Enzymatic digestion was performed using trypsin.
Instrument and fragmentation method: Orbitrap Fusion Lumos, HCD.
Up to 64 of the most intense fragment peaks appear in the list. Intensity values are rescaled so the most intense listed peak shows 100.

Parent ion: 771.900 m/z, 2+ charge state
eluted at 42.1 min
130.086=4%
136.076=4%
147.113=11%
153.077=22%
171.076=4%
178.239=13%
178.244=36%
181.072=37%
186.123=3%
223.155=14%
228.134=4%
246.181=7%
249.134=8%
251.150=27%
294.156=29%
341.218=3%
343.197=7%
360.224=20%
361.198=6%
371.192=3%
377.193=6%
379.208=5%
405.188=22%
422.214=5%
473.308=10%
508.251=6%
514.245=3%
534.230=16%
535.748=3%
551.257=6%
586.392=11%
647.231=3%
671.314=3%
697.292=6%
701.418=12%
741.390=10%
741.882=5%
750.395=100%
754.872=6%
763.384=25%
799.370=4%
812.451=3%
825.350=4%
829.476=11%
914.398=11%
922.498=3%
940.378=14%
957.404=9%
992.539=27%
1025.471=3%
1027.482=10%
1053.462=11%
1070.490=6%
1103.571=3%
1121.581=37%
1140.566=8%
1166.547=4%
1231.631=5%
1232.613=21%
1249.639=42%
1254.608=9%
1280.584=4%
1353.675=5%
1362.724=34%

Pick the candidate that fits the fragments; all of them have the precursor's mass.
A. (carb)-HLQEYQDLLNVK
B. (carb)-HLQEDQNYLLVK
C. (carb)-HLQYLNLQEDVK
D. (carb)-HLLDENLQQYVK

Option: A; peptide: (carb)-HLQEYQDLLNVK.

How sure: fairly confident
Matched peaks:
- y1-NH3, 130.086
- Imm-Y, 136.076
- y1, 147.113
- a1, 153.077
- b1, 181.072
- internal LN, 228.134
- y2, 246.181
- b2, 294.156
- internal LLN, 341.218
- y3-NH3, 343.197
- y3, 360.224
- internal LQE, 371.192
- b3-NH3, 405.188
- b3, 422.214
- y4, 473.308
- b4-NH3, 534.230
- b8^2+, 535.748
- b4, 551.257
- y5, 586.392
- b5-NH3, 697.292
- y6, 701.418
- precursor-NH3^2+, 763.384
- y7-NH3, 812.451
- b6-NH3, 825.350
- y7, 829.476
- b7-NH3, 940.378
- b7, 957.404
- y8, 992.539
- b8-NH3, 1053.462
- b8, 1070.490
- y9-H2O, 1103.571
- y9, 1121.581
- b9-NH3, 1166.547
- y10-H2O, 1231.631
- y10-NH3, 1232.613
- y10, 1249.639
- b10-NH3, 1280.584
- y11, 1362.724